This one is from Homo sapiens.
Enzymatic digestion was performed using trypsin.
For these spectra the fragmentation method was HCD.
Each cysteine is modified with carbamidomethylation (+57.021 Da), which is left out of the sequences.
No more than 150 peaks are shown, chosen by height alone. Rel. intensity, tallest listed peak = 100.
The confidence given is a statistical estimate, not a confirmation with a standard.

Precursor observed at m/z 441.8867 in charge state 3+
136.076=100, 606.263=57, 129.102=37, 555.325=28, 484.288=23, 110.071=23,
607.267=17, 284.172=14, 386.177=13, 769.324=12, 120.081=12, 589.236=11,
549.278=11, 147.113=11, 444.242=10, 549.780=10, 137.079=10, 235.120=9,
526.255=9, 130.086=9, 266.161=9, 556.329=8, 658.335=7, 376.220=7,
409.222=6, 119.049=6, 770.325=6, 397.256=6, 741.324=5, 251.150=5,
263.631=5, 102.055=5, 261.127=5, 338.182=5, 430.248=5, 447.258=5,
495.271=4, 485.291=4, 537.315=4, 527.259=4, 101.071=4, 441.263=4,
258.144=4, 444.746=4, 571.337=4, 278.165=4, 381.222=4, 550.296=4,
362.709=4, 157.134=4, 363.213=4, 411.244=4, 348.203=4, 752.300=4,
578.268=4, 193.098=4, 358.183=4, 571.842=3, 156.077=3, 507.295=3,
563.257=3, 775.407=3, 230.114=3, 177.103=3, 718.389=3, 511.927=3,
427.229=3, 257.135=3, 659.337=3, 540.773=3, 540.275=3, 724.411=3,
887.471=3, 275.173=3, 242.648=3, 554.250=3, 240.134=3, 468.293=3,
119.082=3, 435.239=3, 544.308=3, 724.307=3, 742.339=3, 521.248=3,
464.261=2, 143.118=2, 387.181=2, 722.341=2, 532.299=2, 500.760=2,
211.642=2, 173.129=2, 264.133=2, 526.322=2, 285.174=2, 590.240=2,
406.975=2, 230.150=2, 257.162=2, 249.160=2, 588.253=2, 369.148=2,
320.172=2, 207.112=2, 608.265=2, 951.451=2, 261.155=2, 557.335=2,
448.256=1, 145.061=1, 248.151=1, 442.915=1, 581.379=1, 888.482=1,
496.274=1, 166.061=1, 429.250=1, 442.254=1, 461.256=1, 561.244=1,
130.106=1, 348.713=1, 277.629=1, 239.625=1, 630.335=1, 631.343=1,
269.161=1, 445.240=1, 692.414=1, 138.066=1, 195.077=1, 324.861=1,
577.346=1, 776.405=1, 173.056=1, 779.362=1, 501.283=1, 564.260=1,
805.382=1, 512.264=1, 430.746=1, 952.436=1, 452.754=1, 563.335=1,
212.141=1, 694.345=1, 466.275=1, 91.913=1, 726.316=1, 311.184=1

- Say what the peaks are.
  147.113 y1+ +K; 284.172 y2+ +H; 397.256 y3+ +L; 484.288 y4+ +S; 242.648 y4++; 555.325 y5+ +A; 278.165 y5++; 718.389 y6+ +Y; 775.407 y7+ +G; 257.135 b2+ +(+43.01)-GR; 386.177 b3+ +E; 606.263 b5+ +YG; 769.324 b6+ +Y; 129.102 y1-H2O+; 130.086 y1-NH3+; 266.161 y2-H2O+; 466.275 y4-H2O+; 537.315 y5-H2O+; 269.161 y5-H2O++; 369.148 b3-NH3+; 588.253 b5-H2O+; 589.236 b5-NH3+; 752.300 b6-NH3+; 358.183 a3+; 578.268 a5+; 251.150 LH internal; 320.172 SLH-H2O internal; 338.182 SLH internal; 409.222 ASLH internal; 102.055 imm E; 110.071 imm H; 136.076 imm Y; 130.106 y1-H2O+ isotope; 137.079 imm Y isotope; 285.174 y2+ isotope; 387.181 b3+ isotope; 485.291 y4+ isotope; 556.329 y5+ isotope; 557.335 y5+ 2nd isotope; 590.240 b5-NH3+ isotope; 607.267 b5+ isotope; 608.265 b5+ 2nd isotope; 770.325 b6+ isotope; 776.405 y7+ isotope

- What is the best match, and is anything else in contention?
  (+43.01)-GREYGYASLHK [99%]

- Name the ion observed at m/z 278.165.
  The ion y5++ accounts for m/z 278.165: the last 5 residues (ASLHK), charge 2+.

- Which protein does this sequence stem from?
  Chromodomain-helicase-DNA-binding protein 1 (CHD1, O14646), residues 678 to 688.